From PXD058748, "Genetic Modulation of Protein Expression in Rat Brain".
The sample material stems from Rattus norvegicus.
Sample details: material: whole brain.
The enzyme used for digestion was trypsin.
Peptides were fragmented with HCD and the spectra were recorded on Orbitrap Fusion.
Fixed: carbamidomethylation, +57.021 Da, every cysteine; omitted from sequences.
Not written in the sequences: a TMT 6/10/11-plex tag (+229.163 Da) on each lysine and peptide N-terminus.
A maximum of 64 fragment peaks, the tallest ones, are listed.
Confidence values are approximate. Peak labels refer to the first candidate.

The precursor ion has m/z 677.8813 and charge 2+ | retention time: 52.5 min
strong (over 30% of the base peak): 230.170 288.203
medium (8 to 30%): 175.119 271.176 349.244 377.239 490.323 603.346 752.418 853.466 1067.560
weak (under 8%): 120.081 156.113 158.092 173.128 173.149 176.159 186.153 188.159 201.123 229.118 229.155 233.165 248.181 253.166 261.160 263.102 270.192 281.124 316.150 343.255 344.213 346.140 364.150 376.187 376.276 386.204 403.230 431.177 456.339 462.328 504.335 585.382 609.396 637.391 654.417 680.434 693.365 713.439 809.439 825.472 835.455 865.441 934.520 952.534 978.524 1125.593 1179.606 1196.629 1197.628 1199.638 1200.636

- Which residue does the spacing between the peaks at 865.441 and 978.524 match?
  Gap 113.083: leucine or isoleucine (L/I), residue mass 113.084.

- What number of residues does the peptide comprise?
  Residue count: 9.

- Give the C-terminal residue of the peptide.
  Arginine [R].

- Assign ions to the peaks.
  imm(F) = 120.081 | y1-NH3 = 158.092 | int TV-CO = 173.128 | y1 = 175.119 | int TV = 201.123 | int DI = 229.118 | cleaved tag = 230.170 | int IF-CO = 233.165 | int IF = 261.160 | int FD = 263.102 | y2-H2O = 270.192 | y2-NH3 = 271.176 | y2 = 288.203 | int DTV = 316.150 | int FDT-H2O = 346.140 | a1 = 349.244 | int FDT = 364.150 | int IFD = 376.187 | b1 = 377.239 | y3-NH3 = 386.204 | y3 = 403.230 | int DTVD = 431.177 | a2 = 462.328 | b2 = 490.323 | y5 = 603.346 | a3 = 609.396 | b3 = 637.391 | b4 = 752.418 | a5 = 825.472 | b5-H2O = 835.455 | b5 = 853.466 | y7 = 865.441 | b6-H2O = 934.520 | b6 = 952.534 | y8 = 978.524 | b7 = 1067.560

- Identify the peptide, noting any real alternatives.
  {"FIFDTVDIR": 0.99}

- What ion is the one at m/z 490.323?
  The peak at m/z 490.323 belongs to b2, i.e. the first 2 residues (FI), charge 1+.